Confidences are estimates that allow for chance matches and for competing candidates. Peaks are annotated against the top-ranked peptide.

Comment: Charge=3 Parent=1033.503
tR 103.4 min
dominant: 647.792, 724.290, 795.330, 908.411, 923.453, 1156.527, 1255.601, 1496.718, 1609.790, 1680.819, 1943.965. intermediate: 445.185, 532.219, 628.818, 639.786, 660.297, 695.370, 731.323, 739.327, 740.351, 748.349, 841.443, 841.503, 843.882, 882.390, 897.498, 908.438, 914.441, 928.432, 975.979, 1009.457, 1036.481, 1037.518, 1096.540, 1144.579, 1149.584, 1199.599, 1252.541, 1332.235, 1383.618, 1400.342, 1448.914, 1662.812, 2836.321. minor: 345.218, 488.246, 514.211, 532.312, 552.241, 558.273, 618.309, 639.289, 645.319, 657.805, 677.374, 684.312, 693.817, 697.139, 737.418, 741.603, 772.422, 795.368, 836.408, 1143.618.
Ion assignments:
552.241 → y4
724.290 → y6 +GD
795.330 → y7 +A
908.411 → y8 +L
1009.457 → y9 +T
1156.527 → y10 +F
1255.601 → y11 +V
532.219 → b5
645.319 → b6 +L
1383.618 → b13
1496.718 → b14 +L
1609.790 → b15 +L
1680.819 → b16 +A
488.246 → y4-64
660.297 → y6-64
514.211 → b5-18
1662.812 → b16-18
Top candidate: ESISDLSNTYTTALLAYVFTLAGDM[+15.9949]ETR - probable
Mods: oxidation on M25; Molecular formula: C135H212N32O49S; Monoisotopic mass: 3097.4802 Da; Matched intensity: 51%; Cleavages seen: 13 of 27; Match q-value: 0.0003; Measured neutral mass: 3097.487 Da

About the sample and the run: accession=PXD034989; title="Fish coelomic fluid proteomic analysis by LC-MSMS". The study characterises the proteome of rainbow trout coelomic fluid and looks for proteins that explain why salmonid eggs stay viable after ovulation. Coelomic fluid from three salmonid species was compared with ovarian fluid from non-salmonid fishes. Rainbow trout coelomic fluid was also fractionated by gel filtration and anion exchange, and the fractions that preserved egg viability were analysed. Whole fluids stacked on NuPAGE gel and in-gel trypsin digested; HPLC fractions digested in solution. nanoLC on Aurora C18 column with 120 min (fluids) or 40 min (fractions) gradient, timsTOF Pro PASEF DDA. Protease used: trypsin. The experiment used timsTOF Pro as its mass spectrometer.